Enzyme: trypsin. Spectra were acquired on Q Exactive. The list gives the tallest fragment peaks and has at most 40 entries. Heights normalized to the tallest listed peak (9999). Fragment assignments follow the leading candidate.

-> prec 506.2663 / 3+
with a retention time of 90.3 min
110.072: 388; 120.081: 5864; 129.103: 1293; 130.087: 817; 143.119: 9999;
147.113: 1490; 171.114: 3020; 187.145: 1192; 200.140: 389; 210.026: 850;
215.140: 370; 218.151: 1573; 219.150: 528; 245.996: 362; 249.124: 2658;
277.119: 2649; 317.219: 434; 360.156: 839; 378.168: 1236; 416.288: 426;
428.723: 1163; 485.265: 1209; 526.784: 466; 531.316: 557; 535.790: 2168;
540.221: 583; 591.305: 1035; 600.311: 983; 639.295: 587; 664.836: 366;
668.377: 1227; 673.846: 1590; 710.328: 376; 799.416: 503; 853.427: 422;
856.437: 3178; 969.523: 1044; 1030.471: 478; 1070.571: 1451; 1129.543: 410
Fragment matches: 147.113: y1 +K | 218.151: y2 +A | 317.219: y3 +V | 416.288: y4 +V | 531.316: y5 +D | 668.377: y6 +H | 799.416: y7 +M | 856.437: y8 +G | 428.723: y8++ | 969.523: y9 +L | 485.265: y9++ | 1070.571: y10 +T | 535.790: y10++ | 600.311: y11++ +E | 673.846: y12++ +F | 171.114: b2 +AV | 129.103: y1-H2O | 130.087: y1-NH3 | 200.140: y2-H2O | 526.784: y10-H2O++ | 591.305: y11-H2O++ | 664.836: y12-H2O++ | 143.119: a2 | 187.145: int. TL-CO | 215.140: int. TL | 249.124: int. FE-CO | 277.119: int. FE | 360.156: int. FET-H2O | 378.168: int. FET | 110.072: imm(H) | 120.081: imm(F)
Interpretation: AVFETLGMHDVVAK
Match probability: 0.99
Formula: C68H109N17O20S; Precursor mass error: +1.0 ppm; Matched intensity: 92%; Stretches of unproven order: A1-V2